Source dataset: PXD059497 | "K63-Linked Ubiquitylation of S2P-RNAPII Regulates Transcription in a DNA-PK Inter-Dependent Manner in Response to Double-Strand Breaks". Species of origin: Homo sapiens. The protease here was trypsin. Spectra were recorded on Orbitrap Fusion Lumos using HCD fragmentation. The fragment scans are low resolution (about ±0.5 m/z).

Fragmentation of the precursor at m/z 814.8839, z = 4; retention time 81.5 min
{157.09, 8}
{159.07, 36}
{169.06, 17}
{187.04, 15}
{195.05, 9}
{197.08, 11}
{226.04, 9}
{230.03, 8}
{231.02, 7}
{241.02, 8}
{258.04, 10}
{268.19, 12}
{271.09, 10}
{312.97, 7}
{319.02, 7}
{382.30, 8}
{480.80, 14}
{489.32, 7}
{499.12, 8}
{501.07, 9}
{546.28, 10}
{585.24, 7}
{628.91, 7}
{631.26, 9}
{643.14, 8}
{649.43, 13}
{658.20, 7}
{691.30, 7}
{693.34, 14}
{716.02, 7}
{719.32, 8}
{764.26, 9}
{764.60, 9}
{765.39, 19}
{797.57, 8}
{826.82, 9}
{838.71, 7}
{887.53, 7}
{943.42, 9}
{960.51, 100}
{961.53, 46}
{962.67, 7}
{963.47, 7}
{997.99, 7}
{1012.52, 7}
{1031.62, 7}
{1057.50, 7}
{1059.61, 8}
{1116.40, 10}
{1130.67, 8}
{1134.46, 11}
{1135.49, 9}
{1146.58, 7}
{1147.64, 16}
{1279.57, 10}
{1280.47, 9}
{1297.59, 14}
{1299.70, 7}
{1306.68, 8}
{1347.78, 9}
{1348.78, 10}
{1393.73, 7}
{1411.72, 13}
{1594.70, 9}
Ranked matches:
  EEMTDDRAWYLIAWENSSVPVAFSHFR, probable
PTMs: none | Chemical formula: C148H210N38O44S | Error: -0.6 ppm | Matched intensity: 49% | Bonds covered: 12 of 26 | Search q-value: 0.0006 | From protein: N-alpha-acetyltransferase 40 (NAA40, Q86UY6) | Residues: 99-125 | Protein's organism: Homo sapiens | Order taken from the database: E1-W9, L11-A13, W14-E15, P20-V21, H25-R27
Fragment matches: 157.09 -> y1-H2O, 159.07 -> imm. W, 230.03 -> y3^2, 241.02 -> b2-H2O, 480.80 -> y8^2, 546.28 -> y4, 649.43 -> b10^2, 693.34 -> y5, 764.26 -> y6, 943.42 -> y8-NH3, 960.51 -> y8, 961.53 -> y8 iso1, 1012.52 -> b16^2, 1059.61 -> y9, 1116.40 -> b9-H2O, 1134.46 -> b9, 1135.49 -> b9 iso1, 1146.58 -> y10, 1279.57 -> b10-H2O, 1297.59 -> b10, 1347.78 -> y12, 1594.70 -> b13